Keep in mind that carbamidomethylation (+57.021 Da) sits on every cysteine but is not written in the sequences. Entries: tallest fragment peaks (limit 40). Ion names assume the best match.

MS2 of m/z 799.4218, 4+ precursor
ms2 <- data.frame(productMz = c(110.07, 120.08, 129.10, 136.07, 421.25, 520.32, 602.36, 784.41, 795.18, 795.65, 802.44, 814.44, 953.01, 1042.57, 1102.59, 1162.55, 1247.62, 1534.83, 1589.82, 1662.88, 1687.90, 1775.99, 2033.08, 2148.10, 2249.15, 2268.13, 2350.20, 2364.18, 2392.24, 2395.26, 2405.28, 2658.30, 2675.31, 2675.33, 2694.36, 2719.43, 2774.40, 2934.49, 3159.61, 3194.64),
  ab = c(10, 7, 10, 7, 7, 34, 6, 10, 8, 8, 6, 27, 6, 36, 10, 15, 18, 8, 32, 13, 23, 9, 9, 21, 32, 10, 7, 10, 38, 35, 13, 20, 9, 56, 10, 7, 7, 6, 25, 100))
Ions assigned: 602.36 y(5) | 814.44 y(7) | 1534.83 y(13) | 1662.88 y(14) | 1775.99 y(15) | 953.01 y(16)(2+) | 2033.08 y(17) | 2148.10 y(18) | 2249.15 y(19) | 2350.20 y(20) | 2675.33 y(23) | 2774.40 y(24) | 421.25 b(4) | 520.32 b(5) | 2268.13 b(20) | 2658.30 y(23)-17 | 2364.18 b(21)-17 | 3194.64 precursor | 110.07 Imm-H
Putative peptide: HGLLVPNNTTDQELQHIRNSLPDSVQIR - fairly confident, 90%
Modified residues: none
Formula: C136H224N44O45
Intensity explained: 54%
Bond coverage: 13 of 27
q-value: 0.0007
Organism: Mus musculus

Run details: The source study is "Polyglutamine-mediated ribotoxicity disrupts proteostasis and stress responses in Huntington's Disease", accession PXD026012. Species in the dataset: Homo sapiens and Mus musculus. Experimental condition: method: HCD, Orbitrap MS/MS peak list (MaxQuant). For digestion, trypsin was used. Peaks come from MaxQuant's processed lists, in which most multiply charged fragments are given as 1+.